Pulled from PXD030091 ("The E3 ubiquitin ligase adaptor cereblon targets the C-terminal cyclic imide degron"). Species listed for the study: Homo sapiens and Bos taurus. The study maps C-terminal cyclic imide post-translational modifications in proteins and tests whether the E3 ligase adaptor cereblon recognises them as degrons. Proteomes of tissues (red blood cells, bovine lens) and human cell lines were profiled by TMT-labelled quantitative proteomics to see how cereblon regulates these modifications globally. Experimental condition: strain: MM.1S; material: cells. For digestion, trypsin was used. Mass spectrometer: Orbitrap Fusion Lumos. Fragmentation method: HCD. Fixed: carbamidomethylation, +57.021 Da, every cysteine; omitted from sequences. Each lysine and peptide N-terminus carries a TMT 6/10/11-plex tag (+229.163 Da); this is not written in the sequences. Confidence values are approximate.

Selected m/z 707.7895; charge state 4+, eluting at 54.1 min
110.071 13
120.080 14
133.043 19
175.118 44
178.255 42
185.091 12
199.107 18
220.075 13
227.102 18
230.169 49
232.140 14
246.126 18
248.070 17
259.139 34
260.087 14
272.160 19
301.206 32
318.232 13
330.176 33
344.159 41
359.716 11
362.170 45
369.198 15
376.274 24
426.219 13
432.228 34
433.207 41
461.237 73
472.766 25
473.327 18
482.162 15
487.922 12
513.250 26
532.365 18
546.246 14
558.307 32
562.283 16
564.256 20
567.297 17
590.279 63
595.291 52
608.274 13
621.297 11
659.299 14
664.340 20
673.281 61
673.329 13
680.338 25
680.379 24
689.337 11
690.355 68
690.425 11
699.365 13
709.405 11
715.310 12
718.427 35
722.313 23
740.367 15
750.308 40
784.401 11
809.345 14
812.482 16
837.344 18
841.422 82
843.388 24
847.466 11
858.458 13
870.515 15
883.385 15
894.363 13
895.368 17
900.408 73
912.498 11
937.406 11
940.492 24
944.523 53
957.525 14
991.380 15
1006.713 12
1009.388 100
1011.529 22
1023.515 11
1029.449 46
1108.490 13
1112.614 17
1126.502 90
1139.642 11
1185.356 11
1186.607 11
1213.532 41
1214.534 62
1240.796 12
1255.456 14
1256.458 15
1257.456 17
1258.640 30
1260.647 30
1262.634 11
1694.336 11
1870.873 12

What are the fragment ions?
mz,ion
175.118,y1 +R
232.140,y2 +G
369.198,y3 +H
426.219,y4 +G
513.250,y5 +S
673.281,y6 +C
843.388,y8 +GL
900.408,y9 +G
1029.449,y10 +E
1126.502,y11 +P
1213.532,y12 +S
301.206,b1 +A
461.237,b2 +C
590.279,b3 +E
750.308,b4 +C
837.344,b5 +S
894.363,b6 +G
1009.388,b7 +D
1255.456,b9 +MD
883.385,y9-NH3
1108.490,y11-H2O
991.380,b7-H2O
562.283,a3
722.313,a4
809.345,a5
260.087,int. SGD
110.071,H immonium
133.043,C(cam) immonium
230.169,tag ion
1256.458,b9+i
1257.456,b9+2i

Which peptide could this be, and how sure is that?
ACECSGDMDSCISPEGGLCSGHGR
P(correct): 99%

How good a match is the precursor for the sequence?
The m/z calculates to 707.7896, so the error is -0.1 ppm.

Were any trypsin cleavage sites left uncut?
Count: 0.